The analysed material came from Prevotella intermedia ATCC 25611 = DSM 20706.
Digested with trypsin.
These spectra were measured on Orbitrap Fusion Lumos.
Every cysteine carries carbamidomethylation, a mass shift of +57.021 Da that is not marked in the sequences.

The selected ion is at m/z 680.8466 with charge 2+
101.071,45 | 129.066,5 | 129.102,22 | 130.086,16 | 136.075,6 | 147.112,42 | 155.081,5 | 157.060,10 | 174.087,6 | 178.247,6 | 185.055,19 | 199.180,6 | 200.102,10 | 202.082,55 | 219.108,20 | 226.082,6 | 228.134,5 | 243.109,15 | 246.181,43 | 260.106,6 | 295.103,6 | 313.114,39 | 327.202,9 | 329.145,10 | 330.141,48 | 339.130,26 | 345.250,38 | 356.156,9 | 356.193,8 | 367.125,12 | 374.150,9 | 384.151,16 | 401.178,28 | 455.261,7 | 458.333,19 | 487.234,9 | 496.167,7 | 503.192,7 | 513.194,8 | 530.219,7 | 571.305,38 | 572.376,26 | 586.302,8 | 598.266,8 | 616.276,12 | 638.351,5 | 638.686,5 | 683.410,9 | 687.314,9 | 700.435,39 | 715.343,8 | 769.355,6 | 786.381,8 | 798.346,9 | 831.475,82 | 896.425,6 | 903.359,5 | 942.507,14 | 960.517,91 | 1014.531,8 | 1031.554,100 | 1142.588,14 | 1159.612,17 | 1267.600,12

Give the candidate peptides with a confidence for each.
SNQAEMQNIVVK (prob. 0.99)

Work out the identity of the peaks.
101.071 is imm. Q, 129.102 is y1-H2O, 130.086 is y1-NH3, 147.112 is y1, 174.087 is a2, 185.055 is b2-NH3, 200.102 is int QA, 202.082 is b2, 228.134 is int NI, 243.109 is int NQ, 246.181 is y2, 260.106 is int MQ, 313.114 is b3-NH3, 327.202 is int NIV, 329.145 is int QAE, 330.141 is b3, 345.250 is y3, 356.193 is int QNI, 374.150 is int MQN, 384.151 is b4-NH3, 401.178 is b4, 455.261 is int QNIV, 458.333 is y4, 487.234 is int MQNI, 503.192 is int EMQN, 513.194 is b5-NH3, 530.219 is b5, 571.305 is y10-H2O^2+, 572.376 is y5, 683.410 is y6-NH3, 700.435 is y6, 831.475 is y7, 903.359 is b8, 942.507 is y8-H2O, 960.517 is y8, 1014.531 is y9-NH3, 1031.554 is y9, 1142.588 is y10-NH3, 1159.612 is y10

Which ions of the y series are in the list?
y1, y2, y3, y4, y5, y6, y7, y8, y9 and y10.

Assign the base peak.
The peak at m/z 1031.554 is the ion y9, which here means the last 9 residues (AEMQNIVVK), charge 1+.

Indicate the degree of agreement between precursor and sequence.
We calculate m/z 680.8481, so the error is -2.2 ppm.